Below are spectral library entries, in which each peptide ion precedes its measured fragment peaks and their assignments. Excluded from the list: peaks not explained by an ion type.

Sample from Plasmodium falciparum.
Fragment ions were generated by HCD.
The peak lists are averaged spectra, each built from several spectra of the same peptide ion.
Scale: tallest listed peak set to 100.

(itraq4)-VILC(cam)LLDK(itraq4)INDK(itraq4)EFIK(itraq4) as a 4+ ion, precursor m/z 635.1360
1091.144[7.59] (y14++),
1034.598[11.88] (y13++),
971.572[12.08] (b7),
954.582[9.74] (y12++),
898.042[17.16] (y11++),
841.497[21.16] (y10++),
793.472[27.86] (b11++),
783.987[21.31] (y9++),
765.458[43.05] (y15+++),
743.466[11.37] (b5),
727.762[34.18] (y14+++),
690.069[22.26] (y13+++),
680.412[12.94] (y4),
663.062[12.85] (b13+++),
662.398[6.58] (y4-H2O),
647.885[11.28] (y8++),
630.633[10.76] (precursor-H2O++++),
630.380[22.39] (b4),
622.391[11.88] (b8++),
620.048[6.59] (b12+++),
615.359[11.17] (int DK(itraq4)IN),
591.345[14.10] (y7++),
551.369[19.91] (y3),
522.992[56.87] (y9+++),
476.809[100.00] (y5++),
470.346[22.45] (b3),
404.300[24.30] (y2),
387.207[9.90] (int ILC(cam)),
357.263[29.50] (b2),
291.216[50.65] (y1),
274.121[9.22] (int LC(cam)),
244.178[24.70] (b1),
227.176[7.49] (int IL),
216.184[11.80] (a1),
199.181[11.53] (int IL-CO),
145.108[26.82] (tag ion)
Confidence: 99%

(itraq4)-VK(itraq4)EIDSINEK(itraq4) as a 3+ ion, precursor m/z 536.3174
942.547[5.75] (b6-H2O),
873.529[5.52] (b5),
849.445[6.68] (y6),
734.417[16.29] (y5),
645.418[5.23] (b3),
594.346[11.42] (b8++),
534.301[45.72] (y3),
530.315[16.44] (precursor-H2O+++),
517.273[8.92] (y3-NH3),
516.286[6.65] (y3-H2O),
480.785[19.39] (b6++),
471.779[11.74] (b6-H2O++),
437.268[63.46] (b5++),
420.257[14.18] (y2),
402.247[21.07] (y2-H2O),
323.212[16.23] (b3++),
291.215[100.00] (y1),
274.188[6.67] (y1-NH3),
258.690[4.81] (b2++),
145.109[29.59] (tag ion)
Confidence: 99%